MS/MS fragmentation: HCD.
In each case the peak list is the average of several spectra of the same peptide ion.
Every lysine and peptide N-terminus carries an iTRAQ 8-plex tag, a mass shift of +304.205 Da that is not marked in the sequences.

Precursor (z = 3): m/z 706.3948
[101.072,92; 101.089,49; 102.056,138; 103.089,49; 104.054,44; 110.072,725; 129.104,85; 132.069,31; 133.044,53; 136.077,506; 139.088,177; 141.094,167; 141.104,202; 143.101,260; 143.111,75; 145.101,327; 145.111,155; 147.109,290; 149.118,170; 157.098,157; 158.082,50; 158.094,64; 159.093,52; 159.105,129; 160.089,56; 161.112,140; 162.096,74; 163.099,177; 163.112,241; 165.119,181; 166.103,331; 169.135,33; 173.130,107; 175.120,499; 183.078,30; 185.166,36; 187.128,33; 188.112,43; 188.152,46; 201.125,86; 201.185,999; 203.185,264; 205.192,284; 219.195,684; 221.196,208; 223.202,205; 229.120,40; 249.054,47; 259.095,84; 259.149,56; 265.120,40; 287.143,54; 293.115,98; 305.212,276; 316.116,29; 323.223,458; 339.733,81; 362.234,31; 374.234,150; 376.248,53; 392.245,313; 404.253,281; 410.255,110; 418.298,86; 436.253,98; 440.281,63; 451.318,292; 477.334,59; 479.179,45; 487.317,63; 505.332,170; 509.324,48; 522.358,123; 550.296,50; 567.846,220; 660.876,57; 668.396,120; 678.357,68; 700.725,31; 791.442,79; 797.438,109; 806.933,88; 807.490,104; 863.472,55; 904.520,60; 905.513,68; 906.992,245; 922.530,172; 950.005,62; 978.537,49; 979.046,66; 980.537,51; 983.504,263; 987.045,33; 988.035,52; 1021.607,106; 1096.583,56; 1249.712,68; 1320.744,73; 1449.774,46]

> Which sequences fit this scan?
SLYEADLVDEAKR - 0.99

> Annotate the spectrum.
m/z 136.08: Y immonium
m/z 175.12: y1
m/z 392.25: b1
m/z 404.25: y4^2
m/z 305.21: cleaved tag
m/z 983.50: b6
m/z 567.85: y7^2
m/z 922.53: y5
m/z 505.33: b2
m/z 102.06: E immonium
m/z 668.40: b3
m/z 797.44: b4
m/z 1021.61: y6
m/z 807.49: y4
m/z 806.93: y11^2
m/z 339.73: y3^2
m/z 1320.74: y9
m/z 1249.71: y8
m/z 905.51: y5-17
m/z 158.09: y1-17
m/z 487.32: b2-18
m/z 904.52: y5-18
m/z 477.33: a2
m/z 660.88: y9^2
m/z 1096.58: b7
m/z 863.47: y12^2
m/z 1449.77: y10
m/z 479.18: int YEAD
m/z 700.73: precursor-17^3
m/z 316.12: int EAD

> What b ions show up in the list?
b1, b2, b3, b4, b6 and b7.

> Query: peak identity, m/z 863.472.
Ion: y12^2. m/z: 863.472. Corresponds to the last 12 residues (LYEADLVDEAKR), charge 2+.